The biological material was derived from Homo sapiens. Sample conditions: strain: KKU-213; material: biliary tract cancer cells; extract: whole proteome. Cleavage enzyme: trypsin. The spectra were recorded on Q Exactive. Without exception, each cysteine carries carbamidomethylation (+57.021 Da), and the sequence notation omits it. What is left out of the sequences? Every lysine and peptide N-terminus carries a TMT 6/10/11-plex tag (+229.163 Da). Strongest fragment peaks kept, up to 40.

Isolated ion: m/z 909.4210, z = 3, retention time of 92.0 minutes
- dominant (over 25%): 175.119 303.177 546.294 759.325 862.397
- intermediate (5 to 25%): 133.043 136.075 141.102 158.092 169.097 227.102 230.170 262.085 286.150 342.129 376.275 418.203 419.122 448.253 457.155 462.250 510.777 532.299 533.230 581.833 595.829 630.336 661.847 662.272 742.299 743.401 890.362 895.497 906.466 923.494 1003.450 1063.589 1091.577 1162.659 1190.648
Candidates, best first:
1) GRPYGYPAVCEEDLMPEDDQR, 99%
Modified residues: only the fixed ones; Chemical formula: C113[13C]4H177N30[15N]O40S2; Calculated mass: 2725.2315 Da; Precursor error: +3.5 ppm; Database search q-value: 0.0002; Protein match: Putative RNA-binding protein 15B (RBM15B, Q8NDT2); Location: 314-334; Residues the ladder does not order: G1-Y6, C10-D13
Peak annotations:
ion	m/z
immonium C(cam)	133.04
immonium Y	136.08
int(PA-CO)	141.10
y1-NH3	158.09
int(PA)	169.10
y1	175.12
int(PE)	227.10
intact tag	230.17
y2-NH3	286.15
y2	303.18
int(PED)	342.13
y3	418.20
int(CEE)	419.12
int(PEDD)	457.16
b6++	462.25
b7++	510.78
y4	533.23
b8++	546.29
b9++	595.83
y5	662.27
y6-NH3	742.30
b5-NH3	743.40
y6	759.33
b13++	862.40
y7	890.36
a6	895.50
b6-NH3	906.47
b6	923.49
y8	1003.45
a8	1063.59
b8	1091.58
a9	1162.66
b9	1190.65